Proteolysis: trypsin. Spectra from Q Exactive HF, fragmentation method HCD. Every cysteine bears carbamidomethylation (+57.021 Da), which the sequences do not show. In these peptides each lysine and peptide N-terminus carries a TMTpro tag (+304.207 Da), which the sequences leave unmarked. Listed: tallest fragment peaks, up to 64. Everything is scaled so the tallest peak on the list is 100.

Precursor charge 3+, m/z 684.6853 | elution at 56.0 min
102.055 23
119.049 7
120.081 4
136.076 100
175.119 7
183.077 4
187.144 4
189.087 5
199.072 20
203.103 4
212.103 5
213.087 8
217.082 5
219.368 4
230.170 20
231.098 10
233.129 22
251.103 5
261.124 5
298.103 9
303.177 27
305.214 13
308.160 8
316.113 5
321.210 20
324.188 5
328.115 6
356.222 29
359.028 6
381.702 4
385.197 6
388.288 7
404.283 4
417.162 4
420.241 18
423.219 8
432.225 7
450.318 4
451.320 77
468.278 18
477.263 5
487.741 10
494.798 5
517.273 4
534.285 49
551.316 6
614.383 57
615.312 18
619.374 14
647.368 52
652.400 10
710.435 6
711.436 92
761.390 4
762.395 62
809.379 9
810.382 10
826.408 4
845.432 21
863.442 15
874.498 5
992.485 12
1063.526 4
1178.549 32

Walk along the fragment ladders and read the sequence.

For precursor m/z 684.6853 and charge 3+: neutral mass 2051.034 Da.

y series, C-terminal end first, starting from the mass of water plus a proton (19.018):
y1 451.320: +432.302 = K(+304.21)
y2 614.383: +163.063 = Y
y3 711.436: +97.053 = P
y4 874.498: +163.062 = Y
Remaining mass between the last y ion and MH+: 1177.54 = a stretch of undetermined residues

From a start of one proton (1.007), the b ions read from the N-terminal end:
b1 420.241: +419.234 = a mass that would fit D, after taking off the terminal +304.21
b2 477.263: +57.022 = G
b3 534.285: +57.022 = G
b4 647.368: +113.083 = L/I
b5 762.395: +115.027 = D
b6 863.442: +101.047 = T
b7 992.485: +129.043 = E
b8 1063.526: +71.041 = A
b9 1178.549: +115.023 = D

These singly charged ions give only part of the sequence: [419.234 Da]GGLDTEADYPYK. L = Leu or Ile.

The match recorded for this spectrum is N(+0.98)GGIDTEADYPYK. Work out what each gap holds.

The gap of 419.234 is (+304.21)-N(+0.98), calculated 419.234.
Whole peptide: calculated 2051.034 Da, measured 2051.034.

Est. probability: 0.99
Fragment ions: 451.320 is y1, 614.383 is y2, 711.436 is y3, 356.222 is y3^2, 874.498 is y4, 420.241 is b1, 477.263 is b2, 534.285 is b3, 647.368 is b4, 762.395 is b5, 863.442 is b6, 992.485 is b7, 1063.526 is b8, 1178.549 is b9, 845.432 is b6-18, 619.374 is a4, 189.087 is int(DT-28), 199.072 is int(DT-18), 203.103 is int(TE-28), 213.087 is int(TE-18), 217.082 is int(DT), 231.098 is int(TE), 233.129 is int(YP-28), 261.124 is int(YP), 298.103 is int(EAD-18), 316.113 is int(EAD), 417.162 is int(DTEA), 102.055 is Imm-E, 136.076 is Imm-Y, 305.214 is intact tag